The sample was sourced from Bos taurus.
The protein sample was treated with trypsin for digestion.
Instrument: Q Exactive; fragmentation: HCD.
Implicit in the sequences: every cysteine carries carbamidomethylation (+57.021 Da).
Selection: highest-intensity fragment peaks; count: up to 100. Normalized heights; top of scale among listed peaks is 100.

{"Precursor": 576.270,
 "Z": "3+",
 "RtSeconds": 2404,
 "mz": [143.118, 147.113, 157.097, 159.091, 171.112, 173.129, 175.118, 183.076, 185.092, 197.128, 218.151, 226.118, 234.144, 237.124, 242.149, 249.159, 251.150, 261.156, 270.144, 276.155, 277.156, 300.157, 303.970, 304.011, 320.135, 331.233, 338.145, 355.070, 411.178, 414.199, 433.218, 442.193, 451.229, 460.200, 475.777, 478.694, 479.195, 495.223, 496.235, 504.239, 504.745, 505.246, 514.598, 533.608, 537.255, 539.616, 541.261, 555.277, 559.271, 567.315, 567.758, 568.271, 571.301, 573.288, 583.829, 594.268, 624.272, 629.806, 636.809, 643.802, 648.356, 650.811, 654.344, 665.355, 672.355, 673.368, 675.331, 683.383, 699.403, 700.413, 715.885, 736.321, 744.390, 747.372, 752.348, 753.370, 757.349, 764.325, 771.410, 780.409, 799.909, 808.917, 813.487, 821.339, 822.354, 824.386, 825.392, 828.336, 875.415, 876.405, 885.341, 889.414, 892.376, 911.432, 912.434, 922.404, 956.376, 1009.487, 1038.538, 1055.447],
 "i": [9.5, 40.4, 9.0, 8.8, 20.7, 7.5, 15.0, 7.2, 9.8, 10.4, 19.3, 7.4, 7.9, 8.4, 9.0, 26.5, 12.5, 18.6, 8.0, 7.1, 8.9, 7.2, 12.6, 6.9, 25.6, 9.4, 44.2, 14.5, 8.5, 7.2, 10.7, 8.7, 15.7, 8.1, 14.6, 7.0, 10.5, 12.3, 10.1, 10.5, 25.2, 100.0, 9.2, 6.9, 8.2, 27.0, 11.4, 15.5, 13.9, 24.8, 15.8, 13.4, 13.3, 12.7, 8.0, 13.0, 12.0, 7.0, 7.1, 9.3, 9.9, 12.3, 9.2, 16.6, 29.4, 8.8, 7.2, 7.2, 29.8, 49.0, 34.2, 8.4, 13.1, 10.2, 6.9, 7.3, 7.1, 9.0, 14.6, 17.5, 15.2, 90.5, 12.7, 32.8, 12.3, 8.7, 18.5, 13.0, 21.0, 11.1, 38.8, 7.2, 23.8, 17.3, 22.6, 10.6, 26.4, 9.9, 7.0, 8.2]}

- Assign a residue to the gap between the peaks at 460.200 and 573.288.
  A residue mass of 113.084, that of leucine or isoleucine (L/I), matches the observed gap of 113.088.

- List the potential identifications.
  #1 IGDSSIVVAGGM(ox)ENM(ox)SK 0.99

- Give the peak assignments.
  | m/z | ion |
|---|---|
| 147.11 | y1 |
| 234.14 | y2 |
| 495.22 | y4 |
| 624.27 | y5 |
| 885.34 | y8 |
| 956.38 | y9 |
| 478.69 | y9++ |
| 1055.45 | y10 |
| 171.11 | b2 |
| 460.20 | b5 |
| 573.29 | b6 |
| 672.36 | b7 |
| 764.33 | y7-CH4SO |
| 821.34 | y8-CH4SO |
| 892.38 | y9-CH4SO |
| 442.19 | b5-H2O |
| 555.28 | b6-H2O |
| 654.34 | b7-H2O |
| 143.12 | a2 |

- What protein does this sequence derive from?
  Acetyl-CoA acetyltransferase 2 (ACAT2, Q17QI3), residues 108 to 124.